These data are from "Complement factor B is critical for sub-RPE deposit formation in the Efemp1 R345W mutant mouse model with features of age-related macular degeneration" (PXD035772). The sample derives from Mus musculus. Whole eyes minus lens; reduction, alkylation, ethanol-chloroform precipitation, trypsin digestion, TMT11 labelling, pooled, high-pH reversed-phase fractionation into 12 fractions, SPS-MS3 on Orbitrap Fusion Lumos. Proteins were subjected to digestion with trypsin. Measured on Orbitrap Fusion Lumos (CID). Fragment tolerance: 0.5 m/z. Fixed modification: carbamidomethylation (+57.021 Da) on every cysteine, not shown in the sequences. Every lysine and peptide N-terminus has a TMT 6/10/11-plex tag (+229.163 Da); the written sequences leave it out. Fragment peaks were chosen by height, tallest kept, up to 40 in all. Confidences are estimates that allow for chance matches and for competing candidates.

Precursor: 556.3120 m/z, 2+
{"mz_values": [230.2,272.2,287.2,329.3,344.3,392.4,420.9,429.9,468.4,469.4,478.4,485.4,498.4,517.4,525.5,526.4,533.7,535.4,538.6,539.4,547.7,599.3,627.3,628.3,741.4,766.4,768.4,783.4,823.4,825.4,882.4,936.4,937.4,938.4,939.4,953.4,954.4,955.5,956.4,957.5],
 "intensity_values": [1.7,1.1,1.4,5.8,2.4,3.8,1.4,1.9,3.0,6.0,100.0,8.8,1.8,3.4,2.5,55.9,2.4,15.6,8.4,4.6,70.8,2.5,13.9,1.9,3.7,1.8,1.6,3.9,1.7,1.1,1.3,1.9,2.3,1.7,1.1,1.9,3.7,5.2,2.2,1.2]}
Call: GGPGERGPR - very high
Modified residues: only the fixed ones | Elemental formula: C43[13C]4H79N16[15N]O14 | Bond coverage: 4 of 8 | Protein: Collagen alpha-1(VI) chain (Col6a1, Q04857) | Location: 424-432 | Taxon: Mus musculus | Precursor neutral mass: 1110.609 Da
Fragment matches:
329.3	y3
344.3	b2
392.4	b6^2
468.4	y4-NH3
469.4	b8^2
485.4	y4
547.7	parent-H2O^2
599.3	a5
627.3	b5
628.3	b5 M+1
783.4	b6
937.4	b8
938.4	b8 M+1